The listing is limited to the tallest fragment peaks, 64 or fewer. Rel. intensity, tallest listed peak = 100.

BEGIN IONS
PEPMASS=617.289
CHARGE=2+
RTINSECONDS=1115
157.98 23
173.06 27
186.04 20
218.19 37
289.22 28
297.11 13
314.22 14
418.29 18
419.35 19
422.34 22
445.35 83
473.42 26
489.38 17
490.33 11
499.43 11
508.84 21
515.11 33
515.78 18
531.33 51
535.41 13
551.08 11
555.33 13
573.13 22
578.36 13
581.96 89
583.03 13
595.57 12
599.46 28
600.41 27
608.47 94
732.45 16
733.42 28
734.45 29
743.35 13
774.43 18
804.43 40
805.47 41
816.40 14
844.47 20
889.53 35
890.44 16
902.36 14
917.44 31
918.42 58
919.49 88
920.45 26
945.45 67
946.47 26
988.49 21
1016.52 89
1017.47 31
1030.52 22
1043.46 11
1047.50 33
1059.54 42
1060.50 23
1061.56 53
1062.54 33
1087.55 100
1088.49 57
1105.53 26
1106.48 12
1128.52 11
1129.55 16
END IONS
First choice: ATGDN[+0.9840]RAEEAAK
Confidence: firm
Theoretical neutral mass: 1232.5633 Da; Bond coverage: 8 of 11; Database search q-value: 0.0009; Neutral mass: 1232.563 Da; Stretches of unproven order: G3-D4, R6-E8
Interpreted peaks: 173.06 is b2, 218.19 is y2, 289.22 is y3, 418.29 is y4, 445.35 is y8^2+, 473.42 is b9^2+, 531.33 is y10^2+, 581.96 is y11^2+, 608.47 is parent-H2O^2+, 774.43 is y7, 816.40 is b8, 889.53 is y8, 890.44 is y8 iso1, 945.45 is b9, 946.47 is b9 iso1, 988.49 is a10, 1016.52 is b10, 1017.47 is b10 iso1, 1061.56 is y10, 1062.54 is y10 iso1, 1087.55 is b11, 1088.49 is b11 iso1

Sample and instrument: Proteins were digested with trypsin. Run on Orbitrap Fusion Lumos, fragmented with HCD. The fragment scans are low resolution (about ±0.5 m/z).